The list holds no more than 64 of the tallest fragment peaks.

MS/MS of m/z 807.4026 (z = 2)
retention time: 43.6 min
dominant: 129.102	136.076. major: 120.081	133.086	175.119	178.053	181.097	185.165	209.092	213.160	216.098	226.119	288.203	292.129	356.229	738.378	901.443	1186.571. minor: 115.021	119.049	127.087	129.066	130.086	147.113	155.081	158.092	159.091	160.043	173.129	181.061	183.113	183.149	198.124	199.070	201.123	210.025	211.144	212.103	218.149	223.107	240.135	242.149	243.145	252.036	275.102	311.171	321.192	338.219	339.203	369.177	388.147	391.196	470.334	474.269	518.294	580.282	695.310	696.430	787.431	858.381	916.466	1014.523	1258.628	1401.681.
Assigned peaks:
m/z 136.076: imm Y
m/z 158.092: y_1-NH3
m/z 175.119: y_1
m/z 185.165: a_2
m/z 213.160: b_2
m/z 288.203: y_2
m/z 388.147: SQGD internal
m/z 518.294: y_4
m/z 738.378: y_6
m/z 901.443: y_7
m/z 1014.523: y_8
m/z 1186.571: y_10
Peptide: VLSQGDIYGYTELR
Match confidence: 90%
Modified residues: none
Chemical formula: C72H112N18O24
Bonds covered: 8 of 13

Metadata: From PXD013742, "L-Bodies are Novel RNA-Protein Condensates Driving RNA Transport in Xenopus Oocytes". Sample from Xenopus laevis. Recorded for this sample: material: oocyte lysate, cross-linked, size-exclusion void-volume fractions; time: stage II oocyte. The sample was digested using trypsin. MS used: Q Exactive.